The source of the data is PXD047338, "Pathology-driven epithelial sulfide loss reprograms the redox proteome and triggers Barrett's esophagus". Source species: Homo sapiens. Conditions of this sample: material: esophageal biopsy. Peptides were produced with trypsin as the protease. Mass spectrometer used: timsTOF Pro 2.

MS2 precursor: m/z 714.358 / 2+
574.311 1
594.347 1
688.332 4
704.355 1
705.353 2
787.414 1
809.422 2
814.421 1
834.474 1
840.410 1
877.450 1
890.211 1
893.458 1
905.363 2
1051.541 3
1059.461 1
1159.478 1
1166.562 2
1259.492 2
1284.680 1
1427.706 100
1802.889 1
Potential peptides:
1) (pyro)-QRDVLEVLDDSR - 0.90
Chemical formula: C59H98N18O23
Calculated mass: 1426.7052 Da
Cleavages seen: 3 of 11
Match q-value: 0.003
Order not fixed by the main ion series: Q1-E6, V7-D9, S11-R12
Fragment assignments:
704.355 y(6)
705.353 prec-H2O^2
1051.541 b(9)
1166.562 b(10)
1427.706 prec